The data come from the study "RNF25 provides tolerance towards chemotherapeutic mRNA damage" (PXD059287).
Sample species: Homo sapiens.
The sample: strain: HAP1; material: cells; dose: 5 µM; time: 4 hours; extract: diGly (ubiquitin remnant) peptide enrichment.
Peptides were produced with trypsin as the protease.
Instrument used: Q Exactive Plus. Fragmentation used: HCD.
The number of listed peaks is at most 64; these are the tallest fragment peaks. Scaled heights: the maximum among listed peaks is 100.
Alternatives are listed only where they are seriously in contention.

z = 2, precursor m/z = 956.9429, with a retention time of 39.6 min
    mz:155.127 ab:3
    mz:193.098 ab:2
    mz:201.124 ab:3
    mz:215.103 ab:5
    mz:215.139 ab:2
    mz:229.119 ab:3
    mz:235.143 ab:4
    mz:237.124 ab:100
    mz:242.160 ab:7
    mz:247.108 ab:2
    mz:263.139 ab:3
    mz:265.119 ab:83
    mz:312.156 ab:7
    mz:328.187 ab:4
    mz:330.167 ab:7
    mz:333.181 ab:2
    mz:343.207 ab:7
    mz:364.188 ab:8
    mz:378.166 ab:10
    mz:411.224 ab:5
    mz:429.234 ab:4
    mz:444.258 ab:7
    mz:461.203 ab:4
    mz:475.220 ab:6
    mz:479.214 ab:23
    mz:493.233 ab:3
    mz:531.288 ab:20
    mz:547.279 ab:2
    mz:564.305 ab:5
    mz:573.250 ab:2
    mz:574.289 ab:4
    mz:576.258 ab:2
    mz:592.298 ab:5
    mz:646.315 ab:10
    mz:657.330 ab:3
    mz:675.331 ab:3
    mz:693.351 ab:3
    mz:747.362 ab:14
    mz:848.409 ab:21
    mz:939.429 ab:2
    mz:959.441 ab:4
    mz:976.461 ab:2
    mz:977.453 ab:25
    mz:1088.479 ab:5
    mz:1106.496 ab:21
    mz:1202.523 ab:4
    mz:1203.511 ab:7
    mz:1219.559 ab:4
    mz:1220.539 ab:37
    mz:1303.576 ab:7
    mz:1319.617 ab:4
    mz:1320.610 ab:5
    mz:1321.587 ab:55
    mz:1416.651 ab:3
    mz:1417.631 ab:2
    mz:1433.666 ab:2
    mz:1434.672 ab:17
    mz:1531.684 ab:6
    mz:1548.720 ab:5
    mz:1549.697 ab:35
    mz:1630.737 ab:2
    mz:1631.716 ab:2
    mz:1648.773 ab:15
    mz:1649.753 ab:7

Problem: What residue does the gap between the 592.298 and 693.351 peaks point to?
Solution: A gap of 101.053 fits threonine (T), residue mass 101.048.

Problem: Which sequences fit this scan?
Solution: TYVDLTNEETTDSTTSK(+8.01) (prob. 99%)

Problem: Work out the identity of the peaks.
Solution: 155.127 (y1), 201.124 (int DL-CO), 215.103 (int VD), 215.139 (int LT), 229.119 (int DL), 235.143 (int YV-CO), 237.124 (a2), 242.160 (y2), 247.108 (b2-H2O), 263.139 (int YV), 265.119 (b2), 312.156 (int DLT-H2O), 328.187 (int VDL), 330.167 (int DLT), 343.207 (y3), 364.188 (b3), 378.166 (int YVD), 429.234 (int VDLT), 444.258 (y4), 461.203 (b4-H2O), 479.214 (b4), 531.288 (y5), 564.305 (a5), 574.289 (b5-H2O), 592.298 (b5), 646.315 (y6), 675.331 (b6-H2O), 693.351 (b6), 747.362 (y7), 848.409 (y8), 959.441 (y9-H2O), 977.453 (y9), 1088.479 (y10-H2O), 1106.496 (y10), 1202.523 (y11-H2O), 1203.511 (y11-NH3), 1220.539 (y11), 1303.576 (y12-H2O), 1321.587 (y12), 1416.651 (y13-H2O), 1434.672 (y13), 1531.684 (y14-H2O), 1549.697 (y14), 1648.773 (y15)

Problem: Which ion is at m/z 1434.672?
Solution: The peak at m/z 1434.672 belongs to y13, i.e. the last 13 residues (LTNEETTDSTTSK), charge 1+.